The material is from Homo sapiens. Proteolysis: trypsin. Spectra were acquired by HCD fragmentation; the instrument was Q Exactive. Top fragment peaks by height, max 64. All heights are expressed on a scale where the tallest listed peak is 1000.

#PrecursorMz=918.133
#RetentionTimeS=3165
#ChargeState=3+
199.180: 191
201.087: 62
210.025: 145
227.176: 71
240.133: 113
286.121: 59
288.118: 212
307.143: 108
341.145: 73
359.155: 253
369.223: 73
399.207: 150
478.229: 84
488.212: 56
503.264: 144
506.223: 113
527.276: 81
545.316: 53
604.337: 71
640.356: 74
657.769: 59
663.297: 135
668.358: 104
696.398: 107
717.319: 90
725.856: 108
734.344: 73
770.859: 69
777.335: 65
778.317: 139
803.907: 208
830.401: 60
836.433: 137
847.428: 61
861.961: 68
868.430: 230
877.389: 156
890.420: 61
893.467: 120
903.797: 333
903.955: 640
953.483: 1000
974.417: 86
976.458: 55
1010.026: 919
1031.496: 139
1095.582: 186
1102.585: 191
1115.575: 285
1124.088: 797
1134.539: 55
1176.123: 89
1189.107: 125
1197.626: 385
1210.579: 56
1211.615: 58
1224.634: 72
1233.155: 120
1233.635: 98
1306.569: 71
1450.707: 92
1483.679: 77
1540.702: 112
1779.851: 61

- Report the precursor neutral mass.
  2751.377 Da = 3 × (m/z − 1.00728).

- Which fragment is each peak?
  int AE 201.087 | b3 288.118 | b4-H2O 341.145 | b4 359.155 | y3 369.223 | a5 478.229 | b5-H2O 488.212 | b5 506.223 | y6 668.358 | b7-NH3 717.319 | y15++ 725.856 | b7 734.344 | y16++ 803.907 | b8-NH3 830.401 | y8 836.433 | b8 847.428 | y17++ 868.430 | y9 893.467 | y18++ 903.955 | y19++ 953.483 | y20++ 1010.026 | y21++ 1095.582 | y22-NH3++ 1115.575 | y22++ 1124.088 | y23-NH3++ 1189.107 | y23++ 1197.626 | y24-NH3++ 1224.634 | y24++ 1233.155 | y15 1450.707

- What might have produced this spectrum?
  1. SAEAFGK[Carbamyl]IVAERPGTNSTGPAPMAPPR, 90%

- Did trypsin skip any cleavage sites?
  No missed sites.